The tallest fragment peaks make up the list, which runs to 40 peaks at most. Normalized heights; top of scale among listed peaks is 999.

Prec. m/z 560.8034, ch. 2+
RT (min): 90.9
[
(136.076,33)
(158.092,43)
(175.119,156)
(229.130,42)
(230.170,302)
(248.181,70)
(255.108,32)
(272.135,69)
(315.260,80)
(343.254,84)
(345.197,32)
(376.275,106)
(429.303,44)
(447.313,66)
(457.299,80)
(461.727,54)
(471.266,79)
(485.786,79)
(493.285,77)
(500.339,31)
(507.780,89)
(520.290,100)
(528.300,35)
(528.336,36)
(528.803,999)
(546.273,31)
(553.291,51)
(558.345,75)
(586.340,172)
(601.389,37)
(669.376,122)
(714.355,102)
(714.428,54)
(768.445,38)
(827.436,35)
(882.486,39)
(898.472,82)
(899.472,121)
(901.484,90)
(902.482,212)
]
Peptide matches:
- [TMT6plex]-INEM[Oxidation]VNR: very likely, 95%
Chemical formula: C43[13C]4H82N13[15N]O15S
Precursor mass error: +1.2 ppm
Bond coverage: 4 of 6
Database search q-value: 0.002
Protein's organism: Homo sapiens
Residues the ladder does not order: M4-N6
Explained peaks: 175.12 (y1 +R), 343.25 (b1 +[TMT6plex]-I), 457.30 (b2 +N), 586.34 (b3 +E), 158.09 (y1-NH3), 272.14 (y2-NH3), 471.27 (y4-CH4SO), 714.36 (y6-CH4SO), 669.38 (b4-CH4SO), 768.45 (b5-CH4SO), 882.49 (b6-CH4SO), 315.26 (a1), 429.30 (a2), 558.35 (a3), 528.80 (p-CH4SO++), 230.17 (whole tag)

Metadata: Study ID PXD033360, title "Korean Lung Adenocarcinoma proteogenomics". Sample: Homo sapiens. Experimental condition: material: lung tissue; clinical group: never-smoker lung adenocarcinoma without EGFR or ALK alteration; extract: tryptic peptides, high-pH reversed-phase fraction, global proteome; fraction: 17. Proteolytic enzyme: trypsin. Run on Q Exactive, fragmented with HCD.